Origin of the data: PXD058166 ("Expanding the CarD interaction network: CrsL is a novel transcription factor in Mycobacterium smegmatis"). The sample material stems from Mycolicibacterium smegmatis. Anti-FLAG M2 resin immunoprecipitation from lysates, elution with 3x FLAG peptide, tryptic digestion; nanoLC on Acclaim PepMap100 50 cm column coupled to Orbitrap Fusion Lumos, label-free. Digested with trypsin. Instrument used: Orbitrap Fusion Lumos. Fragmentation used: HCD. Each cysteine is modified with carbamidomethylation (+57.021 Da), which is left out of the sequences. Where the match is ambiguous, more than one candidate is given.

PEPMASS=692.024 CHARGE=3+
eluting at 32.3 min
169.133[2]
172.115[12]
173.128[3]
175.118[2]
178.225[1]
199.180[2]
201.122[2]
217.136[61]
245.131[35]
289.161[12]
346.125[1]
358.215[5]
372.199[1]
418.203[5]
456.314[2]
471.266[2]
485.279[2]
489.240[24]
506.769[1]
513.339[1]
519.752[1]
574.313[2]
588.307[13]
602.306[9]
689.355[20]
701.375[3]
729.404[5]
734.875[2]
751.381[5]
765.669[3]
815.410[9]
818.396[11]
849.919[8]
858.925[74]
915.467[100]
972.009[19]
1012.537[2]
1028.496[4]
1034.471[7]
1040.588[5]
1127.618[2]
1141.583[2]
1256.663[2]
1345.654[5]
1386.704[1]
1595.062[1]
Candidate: MLISQRPTLSEETVAENR
Chance of being right: 99%
Mods: none; Chemical formula: C86H148N26O31S; Calculated monoisotopic mass: 2073.0525 Da; Explained intensity: 89%; Bond coverage: 15 of 17; From protein: DNA-directed RNA polymerase subunit alpha (rpoA, A0QSL8); Protein positions: 1-18; Measured neutral mass: 2073.050 Da; Residues the ladder does not order: P7-L9
Peak assignments:
175.118 → y1 +R
289.161 → y2 +N
418.203 → y3 +E
489.240 → y4 +A
588.307 → y5 +V
689.355 → y6 +T
818.396 → y7 +E
1034.471 → y9 +SE
1345.654 → y12 +PTL
751.381 → y13^2 +R
815.410 → y14^2 +Q
858.925 → y15^2 +S
915.467 → y16^2 +I
972.009 → y17^2 +L
245.131 → b2 +ML
358.215 → b3 +I
729.404 → b6 +SQR
1040.588 → b9 +PTL
1127.618 → b10 +S
1256.663 → b11 +E
849.919 → y15-H2O^2
734.875 → b13-H2O^2
217.136 → a2
173.128 → internal IS-CO
201.122 → internal IS
346.125 → internal SEE
372.199 → internal SQR
485.279 → internal ISQR
Probable second peptide in the scan: RVAGSMVASGDMAHATHPNYPERHEPGHLIEVNAGPVLK [z=6] - y4 456.314, b5 471.266, y5 513.339, b6 602.306, b7 701.375